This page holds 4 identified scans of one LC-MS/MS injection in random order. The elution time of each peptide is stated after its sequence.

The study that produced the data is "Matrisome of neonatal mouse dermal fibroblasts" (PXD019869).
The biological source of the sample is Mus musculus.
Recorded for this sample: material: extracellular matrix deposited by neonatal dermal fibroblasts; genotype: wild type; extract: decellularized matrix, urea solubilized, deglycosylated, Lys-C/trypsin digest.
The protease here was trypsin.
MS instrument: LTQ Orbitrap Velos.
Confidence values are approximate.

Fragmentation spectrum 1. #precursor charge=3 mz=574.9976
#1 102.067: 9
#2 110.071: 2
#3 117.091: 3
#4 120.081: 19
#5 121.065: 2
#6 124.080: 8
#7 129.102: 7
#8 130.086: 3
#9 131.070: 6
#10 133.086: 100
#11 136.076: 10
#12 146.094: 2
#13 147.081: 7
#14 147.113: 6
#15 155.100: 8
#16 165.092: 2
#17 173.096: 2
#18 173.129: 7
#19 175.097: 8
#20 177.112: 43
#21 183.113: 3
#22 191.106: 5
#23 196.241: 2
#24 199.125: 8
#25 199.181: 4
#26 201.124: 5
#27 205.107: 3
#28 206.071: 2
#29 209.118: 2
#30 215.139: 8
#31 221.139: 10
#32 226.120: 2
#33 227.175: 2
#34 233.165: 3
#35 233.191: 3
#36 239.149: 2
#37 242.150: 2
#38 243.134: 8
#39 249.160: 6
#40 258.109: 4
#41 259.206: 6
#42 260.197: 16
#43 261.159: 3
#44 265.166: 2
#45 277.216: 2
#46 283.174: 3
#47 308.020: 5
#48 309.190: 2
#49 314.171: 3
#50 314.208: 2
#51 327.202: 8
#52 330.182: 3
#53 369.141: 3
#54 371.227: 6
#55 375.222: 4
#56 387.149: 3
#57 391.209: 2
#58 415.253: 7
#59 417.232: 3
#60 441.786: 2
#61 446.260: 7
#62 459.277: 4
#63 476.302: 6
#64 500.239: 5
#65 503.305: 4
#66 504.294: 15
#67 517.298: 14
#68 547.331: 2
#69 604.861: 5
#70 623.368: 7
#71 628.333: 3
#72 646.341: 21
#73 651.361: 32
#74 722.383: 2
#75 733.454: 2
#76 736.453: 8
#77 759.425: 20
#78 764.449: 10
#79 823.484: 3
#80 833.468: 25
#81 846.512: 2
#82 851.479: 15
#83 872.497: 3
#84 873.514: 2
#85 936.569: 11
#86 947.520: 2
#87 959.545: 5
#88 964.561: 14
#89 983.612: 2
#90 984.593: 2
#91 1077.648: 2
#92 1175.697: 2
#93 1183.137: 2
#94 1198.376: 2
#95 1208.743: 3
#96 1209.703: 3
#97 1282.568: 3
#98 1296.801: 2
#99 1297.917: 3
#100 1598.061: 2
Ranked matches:
#1 RFSIFLSLLEAADLK (firm, 99%)
Fragment ions: 147.113 y1, 260.197 y2, 375.222 y3, 446.260 y4, 517.298 y5, 646.341 y6, 759.425 y7, 959.545 y9, 391.209 b3, 504.294 b4, 651.361 b5, 764.449 b6, 851.479 b7, 964.561 b8, 1077.648 b9, 129.102 y1-H2O, 130.086 y1-NH3, 628.333 y6-H2O, 833.468 b7-H2O, 476.302 a4, 623.368 a5, 736.453 a6, 823.484 a7, 936.569 a8, 258.109 internal-AAD, 314.171 internal-LEA, 314.208 internal-LSL, 387.149 internal-EAAD, 120.081 immonium F
RT: 102.8 min

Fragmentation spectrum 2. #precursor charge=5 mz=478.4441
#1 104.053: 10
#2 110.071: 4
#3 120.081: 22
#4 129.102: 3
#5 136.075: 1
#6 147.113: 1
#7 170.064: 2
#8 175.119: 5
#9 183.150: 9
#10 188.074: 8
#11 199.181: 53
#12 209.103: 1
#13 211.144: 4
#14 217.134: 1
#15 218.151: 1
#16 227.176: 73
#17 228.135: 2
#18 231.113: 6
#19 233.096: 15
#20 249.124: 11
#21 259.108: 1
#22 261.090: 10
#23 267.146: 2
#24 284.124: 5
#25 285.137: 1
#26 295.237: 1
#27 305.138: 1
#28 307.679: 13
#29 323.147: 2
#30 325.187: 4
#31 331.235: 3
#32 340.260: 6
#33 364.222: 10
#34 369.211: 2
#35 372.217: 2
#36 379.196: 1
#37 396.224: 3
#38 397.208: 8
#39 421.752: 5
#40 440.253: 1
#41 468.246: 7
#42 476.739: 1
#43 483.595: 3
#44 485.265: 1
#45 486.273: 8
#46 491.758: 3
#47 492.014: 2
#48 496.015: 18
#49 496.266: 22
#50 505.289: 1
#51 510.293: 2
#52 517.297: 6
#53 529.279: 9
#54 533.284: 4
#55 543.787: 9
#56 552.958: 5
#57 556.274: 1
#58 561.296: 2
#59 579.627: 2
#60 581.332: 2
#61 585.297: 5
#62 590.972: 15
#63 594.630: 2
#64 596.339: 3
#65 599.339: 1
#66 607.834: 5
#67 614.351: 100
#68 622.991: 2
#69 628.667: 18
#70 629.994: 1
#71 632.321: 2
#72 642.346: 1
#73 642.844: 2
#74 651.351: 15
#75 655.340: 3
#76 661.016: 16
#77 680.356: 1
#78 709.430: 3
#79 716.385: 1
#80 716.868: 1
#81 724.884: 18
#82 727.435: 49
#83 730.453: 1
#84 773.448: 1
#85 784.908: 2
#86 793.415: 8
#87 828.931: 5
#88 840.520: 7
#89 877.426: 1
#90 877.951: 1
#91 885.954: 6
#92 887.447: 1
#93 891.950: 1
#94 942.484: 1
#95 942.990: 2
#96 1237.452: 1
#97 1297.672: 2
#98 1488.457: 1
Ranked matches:
#1 MEFPLNAHFSKDEVQNAVRR (firm, 99%)
Fragment ions: 175.119 y1, 372.217 y6²⁺, 421.752 y7²⁺, 486.273 y8²⁺, 543.787 y9²⁺, 607.834 y10²⁺, 651.351 y11²⁺, 724.884 y12²⁺, 483.595 y12³⁺, 793.415 y13²⁺, 529.279 y13³⁺, 828.931 y14²⁺, 552.958 y14³⁺, 885.954 y15²⁺, 590.972 y15³⁺, 628.667 y16³⁺, 661.016 y17³⁺, 261.090 b2, 642.346 y11-H2O²⁺, 784.908 y13-NH3²⁺, 233.096 a2, 323.147 internal-NAH, 325.187 internal-PLN, 396.224 internal-PLNA, 533.284 internal-PLNAH, 680.356 internal-PLNAHF, 104.053 immonium M, 110.071 immonium H, 120.081 immonium F, 642.844 y11-H2O²⁺ iso1
RT: 62.2 min

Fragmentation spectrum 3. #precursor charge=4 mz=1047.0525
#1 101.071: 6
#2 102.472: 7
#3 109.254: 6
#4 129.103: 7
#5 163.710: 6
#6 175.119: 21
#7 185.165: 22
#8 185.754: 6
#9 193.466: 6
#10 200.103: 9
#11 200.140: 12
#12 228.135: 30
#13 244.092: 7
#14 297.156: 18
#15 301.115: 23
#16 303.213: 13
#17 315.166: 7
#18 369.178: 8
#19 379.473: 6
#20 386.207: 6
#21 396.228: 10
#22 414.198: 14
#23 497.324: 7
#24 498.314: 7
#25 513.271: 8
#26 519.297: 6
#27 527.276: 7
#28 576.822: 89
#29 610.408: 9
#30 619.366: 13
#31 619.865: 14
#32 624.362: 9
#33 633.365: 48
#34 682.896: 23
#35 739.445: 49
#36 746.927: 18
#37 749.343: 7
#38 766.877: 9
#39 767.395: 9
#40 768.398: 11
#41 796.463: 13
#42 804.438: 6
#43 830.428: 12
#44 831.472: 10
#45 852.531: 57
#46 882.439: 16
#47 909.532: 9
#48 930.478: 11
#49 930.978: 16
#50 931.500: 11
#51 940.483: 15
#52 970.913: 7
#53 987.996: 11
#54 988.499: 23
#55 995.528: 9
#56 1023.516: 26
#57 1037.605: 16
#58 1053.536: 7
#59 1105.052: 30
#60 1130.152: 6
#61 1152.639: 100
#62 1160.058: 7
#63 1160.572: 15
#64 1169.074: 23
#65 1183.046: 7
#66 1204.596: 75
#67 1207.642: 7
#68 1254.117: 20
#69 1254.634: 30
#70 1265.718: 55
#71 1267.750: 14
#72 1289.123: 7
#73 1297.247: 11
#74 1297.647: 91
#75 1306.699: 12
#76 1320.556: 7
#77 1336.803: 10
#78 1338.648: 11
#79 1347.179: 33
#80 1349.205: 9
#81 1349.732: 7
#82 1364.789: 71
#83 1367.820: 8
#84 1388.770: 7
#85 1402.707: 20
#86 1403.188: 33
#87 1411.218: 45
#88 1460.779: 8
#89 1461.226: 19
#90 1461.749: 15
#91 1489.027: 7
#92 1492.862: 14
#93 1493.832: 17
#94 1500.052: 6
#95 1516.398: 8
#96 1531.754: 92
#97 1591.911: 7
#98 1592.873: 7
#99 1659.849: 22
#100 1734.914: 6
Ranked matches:
#1 VIQRLEIGQDLVQVSVAQYADTVKPEFYLNSYTNKR (firm, 98%)
Fragment ions: 175.119 y1, 303.213 y2, 768.398 y6, 882.439 y7, 995.528 y8, 1531.754 y12, 1659.849 y13, 830.428 y13²⁺, 930.478 y15²⁺, 987.996 y16²⁺, 1023.516 y17²⁺, 1105.052 y18²⁺, 1169.074 y19²⁺, 1204.596 y20²⁺, 1254.117 y21²⁺, 1297.647 y22²⁺, 1347.179 y23²⁺, 1411.218 y24²⁺, 497.324 b4, 610.408 b5, 739.445 b6, 852.531 b7, 1037.605 b9, 1152.639 b10, 576.822 b10²⁺, 1265.718 b11, 633.365 b11²⁺, 1364.789 b12, 682.896 b12²⁺, 1492.862 b13, 746.927 b13²⁺, 1591.911 b14, 796.463 b14²⁺, 1160.058 y19-H2O²⁺, 1160.572 y19-NH3²⁺, 1289.123 y22-NH3²⁺, 1338.648 y23-NH3²⁺, 1402.707 y24-NH3²⁺, 624.362 b11-H2O²⁺, 831.472 b15-NH3²⁺, 185.165 a2, 200.103 internal-AQ, 200.140 internal-VQ-CO, 228.135 internal-VQ, 244.092 internal-QD, 297.156 internal-QVS-H2O, 301.115 internal-GQD, 315.166 internal-QVS, 414.198 internal-IGQD, 101.071 immonium Q, 930.978 y15²⁺ iso1, 988.499 y16²⁺ iso1
RT: 98.2 min

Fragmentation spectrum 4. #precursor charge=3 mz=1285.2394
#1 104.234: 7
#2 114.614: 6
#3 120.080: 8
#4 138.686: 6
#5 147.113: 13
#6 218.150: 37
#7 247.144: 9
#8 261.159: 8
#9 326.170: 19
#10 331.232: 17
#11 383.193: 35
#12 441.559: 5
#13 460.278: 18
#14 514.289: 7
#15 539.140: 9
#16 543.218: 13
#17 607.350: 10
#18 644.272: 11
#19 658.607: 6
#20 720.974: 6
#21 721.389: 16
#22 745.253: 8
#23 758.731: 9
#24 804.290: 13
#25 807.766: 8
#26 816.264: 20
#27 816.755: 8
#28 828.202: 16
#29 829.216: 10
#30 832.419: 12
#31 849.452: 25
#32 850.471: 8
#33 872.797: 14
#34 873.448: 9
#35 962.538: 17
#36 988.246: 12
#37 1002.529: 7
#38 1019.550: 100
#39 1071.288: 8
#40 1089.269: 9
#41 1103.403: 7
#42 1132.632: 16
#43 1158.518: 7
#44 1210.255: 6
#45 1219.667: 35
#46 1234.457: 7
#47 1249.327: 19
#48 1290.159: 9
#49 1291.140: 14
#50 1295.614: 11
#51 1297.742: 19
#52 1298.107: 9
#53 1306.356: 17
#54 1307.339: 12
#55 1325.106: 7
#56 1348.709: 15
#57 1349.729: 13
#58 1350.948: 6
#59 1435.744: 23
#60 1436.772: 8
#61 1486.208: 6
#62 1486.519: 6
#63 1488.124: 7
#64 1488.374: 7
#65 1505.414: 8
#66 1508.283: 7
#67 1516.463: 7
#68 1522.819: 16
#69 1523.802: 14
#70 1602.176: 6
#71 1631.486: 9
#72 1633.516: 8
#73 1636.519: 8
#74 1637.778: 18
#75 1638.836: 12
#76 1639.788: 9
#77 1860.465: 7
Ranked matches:
#1 MC(cam)SC(cam)C(cam)EC(cam)TC(cam)GPIDILFVLDSSESIGLQNFEIAK (firm, 99%)
Fragment ions: 147.113 y1, 218.150 y2, 331.232 y3, 460.278 y4, 607.350 y5, 721.389 y6, 849.452 y7, 962.538 y8, 1019.550 y9, 1132.632 y10, 1219.667 y11, 1348.709 y12, 1435.744 y13, 1637.778 y15, 539.140 b4, 828.202 b6, 988.246 b7, 1249.327 b9, 1306.356 b10, 1516.463 b12, 1631.486 b13, 832.419 y7-NH3, 1002.529 y9-NH3, 1071.288 b8-H2O, 247.144 internal-FV, 261.159 internal-LF, 326.170 internal-PID, 383.193 internal-GPID, 120.080 immonium F
RT: 100.5 min